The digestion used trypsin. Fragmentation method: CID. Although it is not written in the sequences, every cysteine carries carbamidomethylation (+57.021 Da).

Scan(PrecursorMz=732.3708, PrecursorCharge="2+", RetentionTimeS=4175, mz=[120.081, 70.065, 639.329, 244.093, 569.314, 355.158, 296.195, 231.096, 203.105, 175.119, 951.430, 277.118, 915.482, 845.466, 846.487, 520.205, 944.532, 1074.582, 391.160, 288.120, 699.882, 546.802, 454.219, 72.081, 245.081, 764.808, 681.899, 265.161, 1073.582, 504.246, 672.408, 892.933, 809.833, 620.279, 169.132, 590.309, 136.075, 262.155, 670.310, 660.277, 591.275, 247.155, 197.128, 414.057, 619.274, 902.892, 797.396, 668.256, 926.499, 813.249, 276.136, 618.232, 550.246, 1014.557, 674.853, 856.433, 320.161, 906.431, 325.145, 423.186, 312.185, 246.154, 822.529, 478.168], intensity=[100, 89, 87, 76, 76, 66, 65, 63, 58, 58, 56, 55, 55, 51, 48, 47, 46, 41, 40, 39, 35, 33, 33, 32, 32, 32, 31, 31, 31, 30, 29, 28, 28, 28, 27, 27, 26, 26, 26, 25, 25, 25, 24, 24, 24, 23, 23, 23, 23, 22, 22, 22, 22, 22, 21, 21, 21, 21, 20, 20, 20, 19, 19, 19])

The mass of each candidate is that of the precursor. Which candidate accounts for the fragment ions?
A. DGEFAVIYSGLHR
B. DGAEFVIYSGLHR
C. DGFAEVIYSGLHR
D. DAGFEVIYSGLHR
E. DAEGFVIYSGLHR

D - DAGFEVIYSGLHR.

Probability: 99%
Peak assignments: 175.119 [y1], 569.314 [y5], 845.466 [y7], 944.532 [y8], 1073.582 [y9], 639.329 [y11 2+], 674.853 [y12 2+], 244.093 [b3], 391.160 [b4], 520.205 [b5], 619.274 [b6], 591.275 [a6], 276.136 [internal AGF], 72.081 [immonium V], 120.081 [immonium F], 136.075 [immonium Y], 1074.582 [y9 13C]